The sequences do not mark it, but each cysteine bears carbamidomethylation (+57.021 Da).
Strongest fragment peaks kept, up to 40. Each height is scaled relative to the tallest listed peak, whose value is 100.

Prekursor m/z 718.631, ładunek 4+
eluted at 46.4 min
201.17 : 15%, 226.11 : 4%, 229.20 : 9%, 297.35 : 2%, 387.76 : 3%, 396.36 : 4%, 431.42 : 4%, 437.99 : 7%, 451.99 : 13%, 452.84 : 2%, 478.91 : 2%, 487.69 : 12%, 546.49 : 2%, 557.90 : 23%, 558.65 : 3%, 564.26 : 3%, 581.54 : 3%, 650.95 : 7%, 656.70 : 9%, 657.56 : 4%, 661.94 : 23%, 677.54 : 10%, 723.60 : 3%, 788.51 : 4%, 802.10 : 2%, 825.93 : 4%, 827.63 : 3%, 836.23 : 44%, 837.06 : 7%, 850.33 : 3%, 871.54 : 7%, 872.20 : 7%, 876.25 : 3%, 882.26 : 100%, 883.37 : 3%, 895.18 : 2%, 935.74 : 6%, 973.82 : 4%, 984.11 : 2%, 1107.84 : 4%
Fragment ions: 431.42 y4, 723.60 y13(2+), 836.23 y15(2+), 557.90 y15(3+), 871.54 y16(2+), 935.74 y17(2+), 984.11 y18(2+), 656.70 y18(3+), 882.26 y25(3+), 229.20 b2, 201.17 a2
Leading candidate: VEPALRAPAPQAPQYRPAQGNLDAQGR
Confidence: fairly high
Other possibilities: none close
Modifications: none | Explained intensity: 59% | Bonds covered: 7 of 26 | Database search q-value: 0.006 | Protein's organism: Methylorubrum extorquens | Residues the ladder does not order: V1-E2, P3-A9, P13-Q14, Y15-D23, A24-R27

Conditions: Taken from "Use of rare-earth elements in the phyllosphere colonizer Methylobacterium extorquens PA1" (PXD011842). Source organism: Methylorubrum extorquens PA1. Recorded for this sample: strain: PA1; material: bacterial cells. The protease here was trypsin. Instrument: Orbitrap Fusion, HCD. The fragment scans are low resolution (about ±0.5 m/z).